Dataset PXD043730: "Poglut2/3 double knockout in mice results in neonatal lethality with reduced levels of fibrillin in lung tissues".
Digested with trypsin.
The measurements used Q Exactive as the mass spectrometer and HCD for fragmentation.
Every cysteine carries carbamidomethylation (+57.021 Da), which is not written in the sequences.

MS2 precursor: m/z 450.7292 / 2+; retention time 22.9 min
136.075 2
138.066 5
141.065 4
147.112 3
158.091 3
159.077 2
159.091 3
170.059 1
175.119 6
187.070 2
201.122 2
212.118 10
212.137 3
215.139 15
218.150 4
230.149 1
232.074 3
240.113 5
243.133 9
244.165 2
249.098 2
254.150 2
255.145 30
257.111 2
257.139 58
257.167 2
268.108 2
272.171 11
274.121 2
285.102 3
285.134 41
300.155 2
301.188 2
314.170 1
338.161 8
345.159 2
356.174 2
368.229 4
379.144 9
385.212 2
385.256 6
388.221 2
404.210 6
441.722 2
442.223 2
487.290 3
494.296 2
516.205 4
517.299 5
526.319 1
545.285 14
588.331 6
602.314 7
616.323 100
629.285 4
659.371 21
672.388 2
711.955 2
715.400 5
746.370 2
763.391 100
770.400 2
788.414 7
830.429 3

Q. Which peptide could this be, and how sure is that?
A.
  HFACLPR [0.99]

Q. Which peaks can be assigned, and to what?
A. 175.119 = y1 +R | 272.171 = y2 +P | 385.256 = y3 +L | 545.285 = y4 +C | 616.323 = y5 +A | 763.391 = y6 +F | 285.134 = b2 +HF | 356.174 = b3 +A | 516.205 = b4 +C | 629.285 = b5 +L | 158.091 = y1-NH3 | 255.145 = y2-NH3 | 368.229 = y3-NH3 | 300.155 = y5-NH3++ | 746.370 = y6-NH3 | 338.161 = b3-H2O | 257.139 = a2 | 441.722 = precursor-H2O++ | 232.074 = int(AC) | 274.121 = int(CL) | 345.159 = int(ACL) | 379.144 = int(FAC)
Probably mixed in: LEAALGEAK (2+), giving 147.112 = y1 | 218.150 = y2 | 243.133 = b2 | 314.170 = b3 | 517.299 = y5 | 588.331 = y6 | 659.371 = y7 | 788.414 = y8